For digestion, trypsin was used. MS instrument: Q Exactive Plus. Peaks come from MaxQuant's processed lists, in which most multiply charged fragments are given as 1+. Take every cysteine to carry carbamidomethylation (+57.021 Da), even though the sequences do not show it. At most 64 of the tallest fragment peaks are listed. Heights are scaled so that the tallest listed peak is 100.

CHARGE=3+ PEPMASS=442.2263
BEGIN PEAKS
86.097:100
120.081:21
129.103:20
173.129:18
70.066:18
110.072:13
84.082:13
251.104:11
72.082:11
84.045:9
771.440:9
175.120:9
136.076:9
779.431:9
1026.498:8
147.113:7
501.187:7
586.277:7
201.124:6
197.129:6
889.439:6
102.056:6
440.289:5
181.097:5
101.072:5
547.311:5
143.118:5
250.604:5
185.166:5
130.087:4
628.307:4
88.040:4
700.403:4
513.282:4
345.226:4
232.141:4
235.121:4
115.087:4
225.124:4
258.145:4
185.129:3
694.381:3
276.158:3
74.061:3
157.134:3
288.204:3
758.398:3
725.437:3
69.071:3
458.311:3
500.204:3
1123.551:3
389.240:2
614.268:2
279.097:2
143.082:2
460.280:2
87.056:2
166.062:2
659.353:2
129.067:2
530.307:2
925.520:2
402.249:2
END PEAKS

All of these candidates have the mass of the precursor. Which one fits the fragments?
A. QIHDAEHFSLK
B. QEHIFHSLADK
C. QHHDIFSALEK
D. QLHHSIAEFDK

Answer: C, QHHDIFSALEK.

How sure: firm, 99%
Peaks accounted for: 74.061 [y1^2+]; 84.045 [E-H2O immonium]; 84.082 [K-NH3 immonium]; 86.097 [L/I immonium]; 88.040 [D immonium]; 101.072 [a1]; 102.056 [E immonium]; 110.072 [H immonium]; 120.081 [F immonium]; 129.103 [y1-H2O]; 130.087 [y1-NH3]; 147.113 [y1]; 157.134 [internal AL-CO]; 185.129 [internal AL]; 250.604 [b4-H2O^2+]; 258.145 [y2-H2O]; 276.158 [y2]; 389.240 [y3]; 460.280 [y4]; 500.204 [b4-H2O]; 501.187 [b4-NH3]; 547.311 [y5]; 614.268 [b5-NH3]; 694.381 [y6]